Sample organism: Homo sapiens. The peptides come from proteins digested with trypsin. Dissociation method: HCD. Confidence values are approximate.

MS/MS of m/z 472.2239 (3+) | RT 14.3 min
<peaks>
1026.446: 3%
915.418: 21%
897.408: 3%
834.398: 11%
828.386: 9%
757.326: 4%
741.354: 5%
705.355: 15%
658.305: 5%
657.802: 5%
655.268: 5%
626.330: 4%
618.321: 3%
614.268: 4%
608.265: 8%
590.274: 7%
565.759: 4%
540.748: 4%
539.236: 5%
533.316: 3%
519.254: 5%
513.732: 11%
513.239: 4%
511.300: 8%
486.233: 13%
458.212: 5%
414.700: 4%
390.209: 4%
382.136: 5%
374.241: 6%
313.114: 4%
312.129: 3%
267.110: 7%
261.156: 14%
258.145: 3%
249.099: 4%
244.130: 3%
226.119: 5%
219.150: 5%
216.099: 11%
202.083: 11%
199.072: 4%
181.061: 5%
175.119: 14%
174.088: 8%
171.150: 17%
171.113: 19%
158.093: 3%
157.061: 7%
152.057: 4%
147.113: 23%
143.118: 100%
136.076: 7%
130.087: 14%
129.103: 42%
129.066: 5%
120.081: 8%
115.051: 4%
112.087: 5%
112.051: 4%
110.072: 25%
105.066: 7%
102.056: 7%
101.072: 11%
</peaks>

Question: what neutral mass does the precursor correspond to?
1413.650 Da, where the mass equals 3 times (m/z − 1.00728).

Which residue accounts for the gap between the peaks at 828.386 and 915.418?
The match is serine (S): gap 87.032, residue mass 87.032.

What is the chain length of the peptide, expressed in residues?
A total of 13 residues.

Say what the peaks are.
147.113: y1, 261.156: y2, 374.241: y3, 511.300: y4, 626.330: y5, 741.354: y6, 828.386: y7, 414.700: y7^2, 915.418: y8, 458.212: y8^2, 565.759: y10^2, 171.113: b2, 129.103: y1-H2O, 130.087: y1-NH3, 244.130: y2-NH3, 897.408: y8-H2O, 1026.446: y9-NH3, 513.239: y9-H2O^2, 513.732: y9-NH3^2, 614.268: y11-NH3^2, 143.118: a2, 174.088: int(NS-CO), 202.083: int(NS), 216.099: int(SQ), 101.072: imm Q, 110.072: imm H

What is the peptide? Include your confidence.
  GLNSQSSDDHLNK (near certain, 99%)

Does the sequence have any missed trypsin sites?
The peptide contains none.

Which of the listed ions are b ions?
b2.

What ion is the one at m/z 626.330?
The identity of the m/z 626.330 peak is y5: the last 5 residues (DHLNK), charge 1+.